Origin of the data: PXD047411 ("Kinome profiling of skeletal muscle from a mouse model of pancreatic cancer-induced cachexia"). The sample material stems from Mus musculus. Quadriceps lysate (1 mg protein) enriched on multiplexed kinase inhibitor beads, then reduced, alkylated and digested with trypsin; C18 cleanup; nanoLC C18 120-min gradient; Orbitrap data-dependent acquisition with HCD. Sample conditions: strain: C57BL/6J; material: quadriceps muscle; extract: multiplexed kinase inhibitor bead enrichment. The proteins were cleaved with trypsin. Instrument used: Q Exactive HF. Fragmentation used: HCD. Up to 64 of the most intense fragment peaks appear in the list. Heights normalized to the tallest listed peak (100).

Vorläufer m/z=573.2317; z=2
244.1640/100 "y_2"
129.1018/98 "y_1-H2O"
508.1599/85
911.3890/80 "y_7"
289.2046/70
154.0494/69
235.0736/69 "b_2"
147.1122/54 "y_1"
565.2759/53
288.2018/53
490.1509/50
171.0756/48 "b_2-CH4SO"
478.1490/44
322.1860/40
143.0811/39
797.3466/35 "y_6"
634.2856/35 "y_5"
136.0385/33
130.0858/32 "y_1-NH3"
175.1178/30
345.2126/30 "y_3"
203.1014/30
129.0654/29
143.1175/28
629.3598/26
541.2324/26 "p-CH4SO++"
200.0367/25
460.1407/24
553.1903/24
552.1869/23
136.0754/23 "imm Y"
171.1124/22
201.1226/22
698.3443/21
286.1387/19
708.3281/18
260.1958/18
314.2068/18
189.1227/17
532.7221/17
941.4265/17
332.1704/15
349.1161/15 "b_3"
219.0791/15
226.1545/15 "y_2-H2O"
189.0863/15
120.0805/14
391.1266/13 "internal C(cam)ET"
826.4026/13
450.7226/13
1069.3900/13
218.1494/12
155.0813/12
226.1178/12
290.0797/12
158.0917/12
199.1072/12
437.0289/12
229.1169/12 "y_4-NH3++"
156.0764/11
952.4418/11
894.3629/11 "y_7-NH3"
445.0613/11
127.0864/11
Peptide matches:
1) SM(ox)NYC(cam)ETPK, 99%
Molecular formula: C46H72N12O18S2
Calculated mass: 1144.4529 Da
Explained intensity: 37%
Cleavages seen: 6 of 8
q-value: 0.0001
Taxon: Mus musculus
Residues the ladder does not order: S1-M2, C5-E6